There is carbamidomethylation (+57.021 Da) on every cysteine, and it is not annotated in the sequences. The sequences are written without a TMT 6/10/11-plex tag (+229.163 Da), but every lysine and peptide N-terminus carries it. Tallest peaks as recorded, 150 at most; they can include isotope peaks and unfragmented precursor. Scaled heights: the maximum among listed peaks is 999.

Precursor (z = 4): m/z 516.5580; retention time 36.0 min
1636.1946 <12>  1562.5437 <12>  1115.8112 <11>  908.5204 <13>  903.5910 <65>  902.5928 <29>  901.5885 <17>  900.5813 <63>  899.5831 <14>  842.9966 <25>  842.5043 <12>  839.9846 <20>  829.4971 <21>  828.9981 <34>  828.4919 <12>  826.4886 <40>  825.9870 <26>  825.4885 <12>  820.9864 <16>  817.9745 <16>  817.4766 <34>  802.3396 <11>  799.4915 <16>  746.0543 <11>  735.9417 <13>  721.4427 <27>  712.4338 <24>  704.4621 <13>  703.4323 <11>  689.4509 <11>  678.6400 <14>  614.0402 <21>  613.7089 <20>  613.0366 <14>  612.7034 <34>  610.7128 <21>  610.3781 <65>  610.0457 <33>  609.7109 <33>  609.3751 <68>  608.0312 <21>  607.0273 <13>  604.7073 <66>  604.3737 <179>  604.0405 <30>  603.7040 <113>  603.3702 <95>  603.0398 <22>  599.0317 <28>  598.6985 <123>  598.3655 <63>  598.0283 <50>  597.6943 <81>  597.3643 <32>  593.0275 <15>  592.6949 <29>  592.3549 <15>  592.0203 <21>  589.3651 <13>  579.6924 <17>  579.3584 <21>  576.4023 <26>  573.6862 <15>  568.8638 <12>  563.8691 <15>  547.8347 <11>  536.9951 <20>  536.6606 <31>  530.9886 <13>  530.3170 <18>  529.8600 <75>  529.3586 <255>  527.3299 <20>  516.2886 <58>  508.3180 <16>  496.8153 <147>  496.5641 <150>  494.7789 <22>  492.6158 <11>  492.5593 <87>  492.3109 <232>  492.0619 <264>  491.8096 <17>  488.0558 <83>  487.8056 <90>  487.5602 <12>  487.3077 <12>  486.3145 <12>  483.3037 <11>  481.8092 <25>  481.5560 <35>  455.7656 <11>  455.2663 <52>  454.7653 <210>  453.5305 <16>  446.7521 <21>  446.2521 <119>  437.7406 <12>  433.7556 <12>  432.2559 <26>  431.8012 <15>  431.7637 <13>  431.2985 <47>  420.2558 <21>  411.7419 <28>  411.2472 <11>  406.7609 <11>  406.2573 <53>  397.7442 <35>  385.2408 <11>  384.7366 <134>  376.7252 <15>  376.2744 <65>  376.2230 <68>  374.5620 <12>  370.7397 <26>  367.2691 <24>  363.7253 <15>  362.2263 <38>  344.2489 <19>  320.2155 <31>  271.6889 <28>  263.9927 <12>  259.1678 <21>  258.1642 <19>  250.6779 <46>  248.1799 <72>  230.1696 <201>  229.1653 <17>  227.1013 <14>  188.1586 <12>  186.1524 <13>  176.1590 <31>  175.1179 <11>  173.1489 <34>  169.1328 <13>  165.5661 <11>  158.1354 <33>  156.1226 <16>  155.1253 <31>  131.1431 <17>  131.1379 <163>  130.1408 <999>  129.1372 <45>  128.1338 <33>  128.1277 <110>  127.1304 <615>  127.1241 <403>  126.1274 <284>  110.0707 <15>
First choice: RRPEAS(+79.97)PVQKK (confidence 99%)
Modifications: phosphorylation on S6 | Chemical formula: C79[13C]12H159N23[15N]3O25P | Precursor error: +0.4 ppm | Intensity explained: 56% | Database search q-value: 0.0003 | Organism: Homo sapiens | Neutral mass: 2062.203 Da | Order not fixed by the main ion series: R1-R2, P7-V8
Fragment assignments:
y1 +K	376.2744
y2^2 +K	367.2691
y3^2 +Q	431.2985
y5^2 +PV	529.3586
b2^2 +RR	271.6889
b3^2 +P	320.2155
b4^2 +E	384.7366
b5^2 +A	420.2558
y6-H3PO4^2	563.8691
y9-H3PO4^2	712.4338
b4-NH3^2	376.2230
b5-H2O^2	411.2472
b5-NH3^2	411.7419
b6-H3PO4	908.5204
b6-H3PO4^2	454.7653
precursor-H3PO4^4	492.0619
tag ion	230.1696
tag reporter	126.1274
tag reporter	127.1241
tag reporter	127.1304
tag reporter	128.1277
tag reporter	128.1338
tag reporter	129.1372
tag reporter	130.1408
tag reporter	131.1379
tag reporter	131.1431
b4-NH3^2+i	376.7252
b4^2+i	385.2408
y3^2+i	431.8012
b6-H3PO4^2+i	455.2663
b6-H3PO4^2+2i	455.7656
precursor-H3PO4^4+i	492.3109
precursor-H3PO4^4+2i	492.5593
y5^2+i	529.8600

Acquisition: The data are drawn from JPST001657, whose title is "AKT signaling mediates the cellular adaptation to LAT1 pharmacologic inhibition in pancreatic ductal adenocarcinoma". Species sampled: Homo sapiens. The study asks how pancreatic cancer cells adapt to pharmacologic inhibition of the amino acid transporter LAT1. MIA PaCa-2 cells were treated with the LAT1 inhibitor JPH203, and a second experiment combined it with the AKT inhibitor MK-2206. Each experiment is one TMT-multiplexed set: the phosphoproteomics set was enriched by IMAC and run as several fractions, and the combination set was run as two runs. Proteins were subjected to digestion with trypsin. Spectra from Q Exactive.